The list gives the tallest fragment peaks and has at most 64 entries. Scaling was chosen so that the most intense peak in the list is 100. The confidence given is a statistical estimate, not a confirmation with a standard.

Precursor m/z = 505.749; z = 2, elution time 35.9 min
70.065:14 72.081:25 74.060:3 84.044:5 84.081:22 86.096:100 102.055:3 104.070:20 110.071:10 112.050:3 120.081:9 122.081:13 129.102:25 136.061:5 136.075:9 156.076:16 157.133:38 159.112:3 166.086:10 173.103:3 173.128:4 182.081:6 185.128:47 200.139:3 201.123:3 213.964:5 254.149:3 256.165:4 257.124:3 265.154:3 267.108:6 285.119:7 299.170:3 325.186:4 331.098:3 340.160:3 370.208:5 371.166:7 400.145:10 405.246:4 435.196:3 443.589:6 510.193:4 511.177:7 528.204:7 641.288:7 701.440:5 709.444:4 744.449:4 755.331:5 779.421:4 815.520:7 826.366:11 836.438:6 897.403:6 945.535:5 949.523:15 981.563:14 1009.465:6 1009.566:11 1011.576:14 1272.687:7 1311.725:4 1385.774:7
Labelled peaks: y1 at 156.076, y2 at 285.119, y3 at 400.145, y4 at 528.204, y5 at 641.288, y6 at 755.331, y7 at 826.366, y8 at 897.403, b2 at 185.128, b3 at 256.165, b4 at 370.208, y2-H2O at 267.108, y4-H2O at 510.193, y4-NH3 at 511.177, a2 at 157.133, AAN internal at 257.124, ANI internal at 299.170, E-H2O immonium at 84.044, L/I immonium at 86.096, E immonium at 102.055, H immonium at 110.071
Sequence: IAANIQDEH - 0.99
Modifications: none; Calculated monoisotopic mass: 1009.4829 Da; Explained intensity: 48%; Bond coverage: 8 of 8; Source protein: Phosphatidylinositol 4-kinase alpha (PI4KA, P42356); Species: Homo sapiens; Order not shown by the fragments: none

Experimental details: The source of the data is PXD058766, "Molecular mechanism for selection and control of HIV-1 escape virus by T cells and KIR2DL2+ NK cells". Organisms in this study: Homo sapiens and Human immunodeficiency virus 1. Conditions of this sample: strain: CD4.221-C*12:02; material: B lymphoblastoid cells; treatment: HIV-1 NL4-3 infection; genotype: virus wild type; time: 3 days post infection; extract: HLA class I peptides (W6/32 immunoprecipitation); fraction: even fraction pool. No protease was added before measurement. Acquired on Q Exactive HF.